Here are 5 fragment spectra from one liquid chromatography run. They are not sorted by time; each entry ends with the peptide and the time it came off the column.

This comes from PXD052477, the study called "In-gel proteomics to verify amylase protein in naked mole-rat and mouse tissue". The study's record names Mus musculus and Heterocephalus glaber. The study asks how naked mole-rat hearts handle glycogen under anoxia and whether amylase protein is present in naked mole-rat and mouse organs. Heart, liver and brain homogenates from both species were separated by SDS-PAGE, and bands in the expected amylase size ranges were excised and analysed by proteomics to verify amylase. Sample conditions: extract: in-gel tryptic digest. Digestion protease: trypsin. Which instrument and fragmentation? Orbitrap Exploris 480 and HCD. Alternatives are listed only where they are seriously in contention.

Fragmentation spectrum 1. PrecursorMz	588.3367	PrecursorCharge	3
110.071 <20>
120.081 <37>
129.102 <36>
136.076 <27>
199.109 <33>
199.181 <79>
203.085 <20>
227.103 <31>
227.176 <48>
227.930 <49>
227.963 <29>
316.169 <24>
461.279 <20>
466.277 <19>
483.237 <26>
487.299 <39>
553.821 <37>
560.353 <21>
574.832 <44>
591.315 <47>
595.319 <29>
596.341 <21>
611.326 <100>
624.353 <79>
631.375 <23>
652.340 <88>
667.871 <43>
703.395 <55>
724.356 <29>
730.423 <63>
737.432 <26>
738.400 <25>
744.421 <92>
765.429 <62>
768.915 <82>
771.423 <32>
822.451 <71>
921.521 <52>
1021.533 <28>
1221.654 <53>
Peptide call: ILMAIN[+0.9840]GKVFDVTKGR [0.99]
Interpreted peaks:
ion	m/z
y(4)	461.28
y(5)	560.35
y(7)	822.45
y(8)	921.52
y(10)^2+	553.82
y(11)	1221.65
y(11)^2+	611.33
y(12)^2+	667.87
y(13)^2+	703.40
y(14)^2+	768.92
b(2)	227.18
a(2)	199.18
int. MA	203.09
int. LMA	316.17
immonium F	120.08
Eluted at 42.8 min

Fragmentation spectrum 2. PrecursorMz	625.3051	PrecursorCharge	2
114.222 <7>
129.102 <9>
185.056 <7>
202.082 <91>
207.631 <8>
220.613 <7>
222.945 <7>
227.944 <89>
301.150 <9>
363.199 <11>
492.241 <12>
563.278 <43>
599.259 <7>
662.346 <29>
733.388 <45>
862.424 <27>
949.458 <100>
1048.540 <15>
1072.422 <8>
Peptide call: SNVSEAVAQ[+0.9840]STR [0.99]
Interpreted peaks:
ion	m/z
y(3)	363.20
y(4)	492.24
y(5)	563.28
y(6)	662.35
y(7)	733.39
y(8)	862.42
y(9)	949.46
b(2)	202.08
b(3)	301.15
b(2)-NH3	185.06
Eluted at 22.4 min

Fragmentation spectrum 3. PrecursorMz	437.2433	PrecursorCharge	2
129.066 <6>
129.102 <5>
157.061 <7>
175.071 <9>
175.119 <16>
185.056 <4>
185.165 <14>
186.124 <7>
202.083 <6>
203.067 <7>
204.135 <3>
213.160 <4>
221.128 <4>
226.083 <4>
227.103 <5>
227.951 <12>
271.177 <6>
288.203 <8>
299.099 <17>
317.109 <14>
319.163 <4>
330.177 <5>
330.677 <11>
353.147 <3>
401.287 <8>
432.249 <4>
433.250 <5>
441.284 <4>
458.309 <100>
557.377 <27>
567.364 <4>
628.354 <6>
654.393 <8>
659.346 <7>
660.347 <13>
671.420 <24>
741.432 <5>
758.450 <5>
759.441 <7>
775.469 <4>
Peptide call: N[+0.9840]SNVGLIR [0.98]
Interpreted peaks:
ion	m/z
y(1)	175.12
y(2)	288.20
y(3)	401.29
y(4)	458.31
y(5)	557.38
y(6)	671.42
y(7)	758.45
b(2)	203.07
b(3)	317.11
y(2)-NH3	271.18
y(4)-NH3	441.28
y(6)-NH3	654.39
y(7)-NH3	741.43
b(2)-H2O	185.06
b(3)-H2O	299.10
a(2)	175.07
int. SN	202.08
Eluted at 29.9 min

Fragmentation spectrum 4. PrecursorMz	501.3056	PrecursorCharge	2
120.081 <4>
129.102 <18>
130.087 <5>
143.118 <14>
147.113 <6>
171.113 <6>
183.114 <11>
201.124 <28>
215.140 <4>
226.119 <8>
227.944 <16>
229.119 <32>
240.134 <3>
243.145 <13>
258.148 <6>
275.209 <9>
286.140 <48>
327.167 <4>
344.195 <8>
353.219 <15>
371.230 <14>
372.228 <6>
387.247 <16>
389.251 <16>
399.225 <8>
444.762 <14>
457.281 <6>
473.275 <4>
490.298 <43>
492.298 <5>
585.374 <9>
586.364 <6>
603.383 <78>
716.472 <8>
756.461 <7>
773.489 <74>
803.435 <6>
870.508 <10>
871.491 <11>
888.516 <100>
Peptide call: IDGILTNKK [0.99]
Interpreted peaks:
ion	m/z
y(1)	147.11
y(2)	275.21
y(3)	389.25
y(4)	490.30
y(5)	603.38
y(6)	716.47
y(7)	773.49
y(7)^2+	387.25
y(8)	888.52
y(8)^2+	444.76
b(2)	229.12
b(3)	286.14
b(4)	399.23
y(1)-H2O	129.10
y(1)-NH3	130.09
y(3)-NH3	372.23
y(4)-NH3	473.28
y(5)-H2O	585.37
y(7)-NH3	756.46
y(8)-H2O	870.51
y(8)-NH3	871.49
a(2)	201.12
a(3)	258.15
a(4)	371.23
prec-H2O^2+	492.30
int. GI-CO	143.12
int. GI	171.11
int. LT	215.14
int. NK	243.15
int. TNK	344.20
int. LTNK	457.28
Eluted at 40.9 min

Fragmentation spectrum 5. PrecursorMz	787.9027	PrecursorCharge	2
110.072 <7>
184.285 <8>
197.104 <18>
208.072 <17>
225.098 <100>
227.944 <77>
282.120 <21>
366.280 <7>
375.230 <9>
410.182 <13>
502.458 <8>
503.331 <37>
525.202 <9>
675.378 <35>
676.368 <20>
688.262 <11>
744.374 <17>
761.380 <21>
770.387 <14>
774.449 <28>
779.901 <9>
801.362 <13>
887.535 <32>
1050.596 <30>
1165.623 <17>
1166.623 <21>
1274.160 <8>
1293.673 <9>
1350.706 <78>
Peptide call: SHGQDYLVGN[+0.9840]KLSR [0.98]
Interpreted peaks:
ion	m/z
y(3)	375.23
y(4)	503.33
y(6)	675.38
y(7)	774.45
y(8)	887.54
y(9)	1050.60
y(10)	1165.62
y(11)	1293.67
y(12)	1350.71
y(13)^2+	744.37
b(2)	225.10
b(3)	282.12
b(4)	410.18
b(5)	525.20
b(6)	688.26
b(7)	801.36
a(2)	197.10
immonium H	110.07
y(10) isotope	1166.62
Eluted at 26.4 min